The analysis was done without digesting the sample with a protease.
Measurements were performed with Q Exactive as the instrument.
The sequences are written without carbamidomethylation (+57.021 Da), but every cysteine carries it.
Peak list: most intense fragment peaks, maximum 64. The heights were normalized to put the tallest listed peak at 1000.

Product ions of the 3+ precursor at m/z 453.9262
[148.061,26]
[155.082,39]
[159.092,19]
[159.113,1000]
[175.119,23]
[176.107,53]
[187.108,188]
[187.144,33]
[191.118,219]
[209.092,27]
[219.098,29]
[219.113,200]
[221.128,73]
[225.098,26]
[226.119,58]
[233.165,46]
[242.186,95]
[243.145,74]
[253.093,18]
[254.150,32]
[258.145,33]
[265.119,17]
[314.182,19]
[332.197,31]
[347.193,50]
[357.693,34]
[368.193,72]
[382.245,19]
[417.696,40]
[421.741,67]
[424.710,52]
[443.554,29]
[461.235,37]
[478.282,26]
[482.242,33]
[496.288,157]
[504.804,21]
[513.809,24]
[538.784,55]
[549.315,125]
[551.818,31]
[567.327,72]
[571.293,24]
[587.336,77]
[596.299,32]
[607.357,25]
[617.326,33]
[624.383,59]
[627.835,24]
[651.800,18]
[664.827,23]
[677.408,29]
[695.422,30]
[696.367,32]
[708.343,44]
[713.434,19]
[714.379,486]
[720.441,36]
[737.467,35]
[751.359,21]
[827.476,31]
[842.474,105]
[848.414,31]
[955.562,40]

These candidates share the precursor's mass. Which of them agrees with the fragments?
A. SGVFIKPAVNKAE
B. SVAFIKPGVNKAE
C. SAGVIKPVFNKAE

Best fit: B
Count of matched b and y ions: 4 for A, 15 for B and 4 for C.

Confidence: 0.99
Peak labels: 159.113 = a2+, 714.379 = y7+, 191.118 = int AF-CO, 219.113 = int AF, 187.108 = b2+, 496.288 = int PGVNK, 842.474 = y8+, 242.186 = int IK, 587.336 = y11++, 243.145 = int NK, 567.327 = int PGVNKA, 368.193 = int PGVN, 421.741 = y8++, 347.193 = y3+, 955.562 = y9+, 155.082 = int PG, 461.235 = y4+, 357.693 = y7++, 258.145 = b3+, 617.326 = y6+, 696.367 = y7-H2O+, 254.150 = int PGV, 332.197 = int AFI, 551.818 = y10++, 219.098 = y2+, 148.061 = y1+, 478.282 = y9++, 382.245 = int KPGV, 314.182 = int NKA